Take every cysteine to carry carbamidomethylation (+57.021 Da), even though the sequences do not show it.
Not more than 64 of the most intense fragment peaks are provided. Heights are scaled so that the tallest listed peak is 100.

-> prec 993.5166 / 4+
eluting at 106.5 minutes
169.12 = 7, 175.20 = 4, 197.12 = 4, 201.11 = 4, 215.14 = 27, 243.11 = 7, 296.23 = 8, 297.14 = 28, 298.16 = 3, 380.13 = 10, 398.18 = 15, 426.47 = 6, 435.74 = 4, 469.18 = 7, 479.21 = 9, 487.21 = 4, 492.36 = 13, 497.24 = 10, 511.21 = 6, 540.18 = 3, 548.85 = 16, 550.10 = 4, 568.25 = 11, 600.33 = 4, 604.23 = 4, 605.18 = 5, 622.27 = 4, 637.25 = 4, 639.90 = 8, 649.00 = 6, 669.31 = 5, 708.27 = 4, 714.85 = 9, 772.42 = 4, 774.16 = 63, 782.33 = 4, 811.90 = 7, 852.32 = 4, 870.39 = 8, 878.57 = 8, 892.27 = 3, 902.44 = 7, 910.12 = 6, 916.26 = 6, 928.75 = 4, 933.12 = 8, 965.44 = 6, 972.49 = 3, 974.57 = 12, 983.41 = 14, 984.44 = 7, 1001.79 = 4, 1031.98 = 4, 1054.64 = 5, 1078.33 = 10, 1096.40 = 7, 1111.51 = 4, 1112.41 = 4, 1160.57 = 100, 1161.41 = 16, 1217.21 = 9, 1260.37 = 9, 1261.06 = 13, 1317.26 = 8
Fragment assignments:
175.20: y1 +R
902.44: y8
714.85: y13 2+
772.42: y14 2+ +D
974.57: y17 2+ +EFK
1031.98: y18 2+ +D
1160.57: y20 2+ +PC
774.16: y20 3+
1217.21: y21 2+ +I
1261.06: y22 2+ +S
1317.26: y23 2+ +L
1078.33: y30 3+
243.11: b2 +EI
622.27: b6-H2O
215.14: a2
Top hit: EIPAQTVASASGLILSIPCDEFKDSARPDETISLALR
Assignment confidence: 0.98
Could also be: none in contention
Error: +0.4 ppm | Protein: Uncharacterized protein (SPN3US_0117, G5DEL0) | Protein positions: 9-45 | Neutral mass: 3970.037 Da | Order not shown by the fragments: E1-I2, P3-V7, A8-I14, P18-C19, E21-K23, S25-D29, E30-L36

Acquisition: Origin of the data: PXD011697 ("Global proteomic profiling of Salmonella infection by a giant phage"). The biological material was derived from Salmonella phage SPN3US. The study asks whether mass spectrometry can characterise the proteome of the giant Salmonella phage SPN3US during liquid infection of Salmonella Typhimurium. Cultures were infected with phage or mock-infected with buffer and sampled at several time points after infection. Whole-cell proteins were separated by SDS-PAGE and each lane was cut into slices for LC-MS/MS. Conditions of this sample: material: cells; medium: M9CA medium with glucose. enzyme=trypsin. Run on Orbitrap Fusion Lumos. Fragment tolerance: 0.5 m/z.